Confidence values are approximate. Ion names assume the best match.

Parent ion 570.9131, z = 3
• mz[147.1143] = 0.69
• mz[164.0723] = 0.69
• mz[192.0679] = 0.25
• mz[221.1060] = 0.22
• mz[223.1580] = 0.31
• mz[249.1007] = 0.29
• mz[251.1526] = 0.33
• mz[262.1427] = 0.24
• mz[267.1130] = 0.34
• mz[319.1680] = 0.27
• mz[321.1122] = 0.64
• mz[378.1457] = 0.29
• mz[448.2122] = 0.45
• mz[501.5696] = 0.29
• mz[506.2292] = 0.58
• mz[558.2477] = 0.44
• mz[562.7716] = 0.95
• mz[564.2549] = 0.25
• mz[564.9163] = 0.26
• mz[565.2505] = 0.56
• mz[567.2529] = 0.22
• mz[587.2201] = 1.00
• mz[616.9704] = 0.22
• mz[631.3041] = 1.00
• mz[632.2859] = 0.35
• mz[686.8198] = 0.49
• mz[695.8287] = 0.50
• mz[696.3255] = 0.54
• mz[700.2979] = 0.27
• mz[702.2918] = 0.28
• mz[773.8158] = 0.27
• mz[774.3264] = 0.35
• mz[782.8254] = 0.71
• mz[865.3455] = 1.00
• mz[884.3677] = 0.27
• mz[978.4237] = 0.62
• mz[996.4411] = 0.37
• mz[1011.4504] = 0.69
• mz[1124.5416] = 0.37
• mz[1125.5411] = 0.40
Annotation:
  147.1143 y1
  164.0723 a1
  192.0679 b1
  223.1580 internal HL-CO
  249.1007 internal EH-H2O
  251.1526 internal HL
  262.1427 y2
  267.1130 internal EH
  319.1680 y3
  321.1122 b2
  448.2122 y4
  506.2292 y8++
  562.7716 y9++
  564.9163 precursor-H2O+++
  565.2505 precursor-NH3+++
  587.2201 b4
  631.3041 y10++
  632.2859 b9++
  686.8198 y11-H2O++
  695.8287 y11++
  696.3255 y11++ M+1
  700.2979 b5
  773.8158 b12-H2O++
  782.8254 b12++
  1011.4504 y8
  1124.5416 y9
  1125.5411 y9 M+1
First choice: (+27.99)-YEEHLYERDEGDK [high]
Elemental formula: C73H103N19O29
Calculated mass: 1709.7169 Da
Error: +0.3 ppm
Matched intensity: 74%
Backbone bonds with an ion: 9 of 12
From protein: Glutathione S-transferase class-mu 26 kDa isozyme (P08515)
Position in protein: 28-40
Protein's organism: Schistosoma japonicum
Order not fixed by the main ion series: Y6-D9

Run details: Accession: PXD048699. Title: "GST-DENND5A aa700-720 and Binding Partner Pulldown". The analysed material came from Rattus norvegicus. Affinity pull-down from embryonic rat brain lysate using a GST-fusion of a DENND5A fragment (amino acids 700-720) to identify its binding partners, such as MUPP1 and PALS1. The protease used was trypsin. The spectra were recorded on Orbitrap Fusion.